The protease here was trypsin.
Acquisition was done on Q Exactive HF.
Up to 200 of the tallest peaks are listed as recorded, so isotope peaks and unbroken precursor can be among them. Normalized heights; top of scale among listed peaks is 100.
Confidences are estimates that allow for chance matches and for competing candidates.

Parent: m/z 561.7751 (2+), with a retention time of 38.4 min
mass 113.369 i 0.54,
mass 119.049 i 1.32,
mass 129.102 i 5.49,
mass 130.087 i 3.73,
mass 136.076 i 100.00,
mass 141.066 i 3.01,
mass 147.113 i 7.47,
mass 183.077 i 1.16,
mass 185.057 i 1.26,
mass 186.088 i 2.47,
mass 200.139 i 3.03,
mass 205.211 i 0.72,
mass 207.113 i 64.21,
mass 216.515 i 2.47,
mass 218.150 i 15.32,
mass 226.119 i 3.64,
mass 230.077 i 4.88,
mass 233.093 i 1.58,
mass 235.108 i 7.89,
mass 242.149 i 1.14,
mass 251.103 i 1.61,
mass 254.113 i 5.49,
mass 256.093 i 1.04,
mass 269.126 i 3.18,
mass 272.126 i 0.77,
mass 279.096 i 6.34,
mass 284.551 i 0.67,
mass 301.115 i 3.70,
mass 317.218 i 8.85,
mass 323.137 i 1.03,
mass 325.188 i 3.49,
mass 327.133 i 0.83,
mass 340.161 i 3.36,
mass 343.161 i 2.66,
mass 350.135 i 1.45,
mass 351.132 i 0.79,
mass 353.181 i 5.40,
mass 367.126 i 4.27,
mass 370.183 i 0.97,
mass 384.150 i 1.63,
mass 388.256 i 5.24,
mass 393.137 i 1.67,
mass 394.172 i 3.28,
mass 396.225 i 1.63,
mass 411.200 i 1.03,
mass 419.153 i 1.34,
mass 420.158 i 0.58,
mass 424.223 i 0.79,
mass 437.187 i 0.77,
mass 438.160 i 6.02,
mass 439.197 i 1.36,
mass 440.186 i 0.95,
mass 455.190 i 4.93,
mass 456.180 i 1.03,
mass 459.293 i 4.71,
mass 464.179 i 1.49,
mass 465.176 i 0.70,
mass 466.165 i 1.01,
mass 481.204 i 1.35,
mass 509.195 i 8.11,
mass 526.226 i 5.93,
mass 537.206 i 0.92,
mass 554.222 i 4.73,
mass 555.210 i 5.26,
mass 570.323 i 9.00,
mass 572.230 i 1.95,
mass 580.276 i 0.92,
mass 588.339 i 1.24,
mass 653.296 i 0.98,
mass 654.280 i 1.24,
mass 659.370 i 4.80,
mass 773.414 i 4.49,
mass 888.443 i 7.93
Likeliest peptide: AYDNAT(+27.99)AAVAK
Match probability: 90%
Also possible: none close
Modified residues: formylation on T6 | Chemical formula: C48H75N13O18 | Monoisotopic mass: 1121.5353 Da | Precursor error: +0.3 ppm | Explained intensity: 74% | Bond coverage: 9 of 10
Fragment ions: 129.102 y1-H2O | 130.087 y1-NH3 | 136.076 imm. Y | 147.113 y1 | 186.088 internal NA | 200.139 y2-H2O | 207.113 a2 | 218.150 y2 | 230.077 internal DN | 235.108 b2 | 242.149 internal AAV | 251.103 internal YD-CO | 254.113 internal AT(+27.99)A-H2O | 272.126 internal AT(+27.99)A | 279.096 internal YD | 301.115 internal DNA | 317.218 y3 | 343.161 internal AT(+27.99)AA | 350.135 b3 | 388.256 y4 | 459.293 y5 | 464.179 b4 | 570.323 y6-H2O | 588.339 y6 | 659.370 y7 | 773.414 y8 | 888.443 y9